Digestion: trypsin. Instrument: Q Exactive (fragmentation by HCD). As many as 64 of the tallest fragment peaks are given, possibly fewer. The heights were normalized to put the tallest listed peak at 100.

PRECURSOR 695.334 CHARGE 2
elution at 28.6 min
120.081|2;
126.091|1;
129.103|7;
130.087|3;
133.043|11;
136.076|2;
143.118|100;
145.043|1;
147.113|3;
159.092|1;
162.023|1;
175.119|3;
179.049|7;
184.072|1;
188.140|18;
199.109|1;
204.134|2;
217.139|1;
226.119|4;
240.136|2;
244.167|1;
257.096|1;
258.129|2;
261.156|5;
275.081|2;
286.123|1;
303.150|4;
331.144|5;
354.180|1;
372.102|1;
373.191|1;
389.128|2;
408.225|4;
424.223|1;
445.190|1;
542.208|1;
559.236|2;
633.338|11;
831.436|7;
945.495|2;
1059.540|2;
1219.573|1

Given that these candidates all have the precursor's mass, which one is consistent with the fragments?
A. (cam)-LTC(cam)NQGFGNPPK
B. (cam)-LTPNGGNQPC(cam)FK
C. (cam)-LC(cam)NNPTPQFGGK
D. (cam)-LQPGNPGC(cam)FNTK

C, sequence (cam)-LC(cam)NNPTPQFGGK. The b and y ions that match come to 3 for A, 2 for B, 12 for C and 2 for D.

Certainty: 90%
Explained peaks:
120.081	imm F
129.103	y_1-H2O
130.087	y_1-NH3
133.043	imm C(cam)
143.118	a_1
147.113	y_1
199.109	int PT
204.134	y_2
226.119	int PQ
261.156	y_3
275.081	int C(cam)N
303.150	a_2
331.144	b_2
373.191	int PQF
389.128	int C(cam)NN
408.225	y_4
424.223	int PTPQ
445.190	b_3
542.208	b_4-NH3
559.236	b_4
633.338	y_6
831.436	y_8
945.495	y_9
1059.540	y_10
1219.573	y_11